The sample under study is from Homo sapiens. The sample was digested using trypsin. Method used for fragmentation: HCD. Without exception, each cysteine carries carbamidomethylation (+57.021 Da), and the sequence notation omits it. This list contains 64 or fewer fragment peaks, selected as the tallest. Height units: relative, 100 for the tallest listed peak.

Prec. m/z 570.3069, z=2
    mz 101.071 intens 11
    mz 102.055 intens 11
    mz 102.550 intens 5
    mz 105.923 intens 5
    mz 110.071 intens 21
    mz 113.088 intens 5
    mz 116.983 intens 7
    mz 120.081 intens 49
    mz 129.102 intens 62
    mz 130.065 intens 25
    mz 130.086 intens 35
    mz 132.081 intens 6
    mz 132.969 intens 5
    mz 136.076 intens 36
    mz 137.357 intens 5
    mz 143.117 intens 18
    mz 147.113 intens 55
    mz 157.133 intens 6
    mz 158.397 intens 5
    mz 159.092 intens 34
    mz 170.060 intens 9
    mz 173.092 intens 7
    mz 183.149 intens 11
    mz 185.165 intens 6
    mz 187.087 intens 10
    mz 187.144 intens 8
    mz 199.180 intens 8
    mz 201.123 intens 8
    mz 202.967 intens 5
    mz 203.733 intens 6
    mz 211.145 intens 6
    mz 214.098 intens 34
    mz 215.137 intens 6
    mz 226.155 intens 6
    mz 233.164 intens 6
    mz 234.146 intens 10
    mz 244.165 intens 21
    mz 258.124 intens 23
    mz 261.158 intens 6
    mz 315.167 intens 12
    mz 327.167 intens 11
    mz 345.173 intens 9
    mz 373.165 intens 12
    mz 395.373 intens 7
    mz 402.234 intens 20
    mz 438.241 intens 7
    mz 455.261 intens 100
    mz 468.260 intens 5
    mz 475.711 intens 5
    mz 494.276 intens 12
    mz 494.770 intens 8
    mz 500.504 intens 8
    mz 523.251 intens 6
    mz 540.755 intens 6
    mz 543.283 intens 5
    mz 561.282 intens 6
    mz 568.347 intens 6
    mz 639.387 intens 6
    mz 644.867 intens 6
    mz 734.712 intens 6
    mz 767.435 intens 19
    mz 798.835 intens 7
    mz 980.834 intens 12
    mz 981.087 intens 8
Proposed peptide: WWQALPPNK
Conf.: 90%
Elemental formula: C56H78N14O12 | Calculated monoisotopic mass: 1138.5924 Da | Precursor mass error: +6.0 ppm | Matched intensity: 40% | Bonds covered: 6 of 8 | From protein: Metalloendopeptidase OMA1, mitochondrial (OMA1, Q96E52) | Protein positions: 172-180
Assignments:
ion	m/z
imm. Q	101.07
y1-H2O+	129.10
y1-NH3+	130.09
y1+	147.11
imm. W	159.09
y2+	261.16
a2+	345.17
b2+	373.17
y4-NH3+	438.24
y4+	455.26
y5+	568.35
y6+	639.39
y7+	767.44